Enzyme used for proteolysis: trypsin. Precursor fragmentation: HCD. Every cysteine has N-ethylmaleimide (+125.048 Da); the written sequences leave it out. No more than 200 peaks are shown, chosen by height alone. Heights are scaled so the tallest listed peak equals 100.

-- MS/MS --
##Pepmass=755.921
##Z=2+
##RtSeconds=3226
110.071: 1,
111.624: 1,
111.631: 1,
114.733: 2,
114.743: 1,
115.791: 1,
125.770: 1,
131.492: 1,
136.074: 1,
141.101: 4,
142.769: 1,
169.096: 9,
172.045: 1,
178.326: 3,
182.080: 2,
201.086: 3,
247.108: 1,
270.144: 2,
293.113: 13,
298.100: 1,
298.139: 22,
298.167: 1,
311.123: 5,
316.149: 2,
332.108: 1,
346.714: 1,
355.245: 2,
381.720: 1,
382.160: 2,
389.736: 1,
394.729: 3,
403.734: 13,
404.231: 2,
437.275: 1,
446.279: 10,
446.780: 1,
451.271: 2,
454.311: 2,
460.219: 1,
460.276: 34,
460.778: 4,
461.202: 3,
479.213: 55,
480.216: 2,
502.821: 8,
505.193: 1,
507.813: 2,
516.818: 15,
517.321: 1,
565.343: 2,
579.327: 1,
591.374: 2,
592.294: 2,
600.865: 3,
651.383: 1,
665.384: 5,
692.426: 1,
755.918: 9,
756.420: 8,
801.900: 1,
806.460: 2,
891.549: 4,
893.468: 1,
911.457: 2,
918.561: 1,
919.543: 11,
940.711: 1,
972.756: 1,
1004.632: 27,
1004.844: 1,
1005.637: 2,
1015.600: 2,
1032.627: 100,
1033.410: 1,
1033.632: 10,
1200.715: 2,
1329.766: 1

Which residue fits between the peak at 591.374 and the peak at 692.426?
The step is 101.052; threonine (T) has residue mass 101.048 and matches it.

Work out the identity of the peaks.
y1 at 182.080, y2 at 311.123, y3 at 382.160, y4 at 479.213, y5 at 592.294, b3 at 355.245, b4 at 454.311, b5 at 591.374, b6 at 692.426, b6++ at 346.714, b7 at 806.460, b7++ at 403.734, b8 at 919.543, b8++ at 460.276, b9 at 1032.627, b9++ at 516.818, b10++ at 565.343, b11 at 1200.715, b11++ at 600.865, b12 at 1329.766, b12++ at 665.384, y2-H2O at 293.113, y4-H2O at 461.202, b7-H2O++ at 394.729, b8-H2O++ at 451.271, b9-NH3 at 1015.600, b9-H2O++ at 507.813, a8 at 891.549, a9 at 1004.632, p++ at 755.918, int. PA-CO at 141.101, int. PA at 169.096, int. AE at 201.086, int. PAE at 298.139, immonium H at 110.071, immonium Y at 136.074, b8++ 13C at 460.778, y4 13C at 480.216, b9++ 13C at 517.321, p++ 13C at 756.420, a9 13C at 1005.637, b9 13C at 1033.632

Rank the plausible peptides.
RVVVHTNLIPAEY
Certainty: almost certain

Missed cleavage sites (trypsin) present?
Uncut after R1; total 1.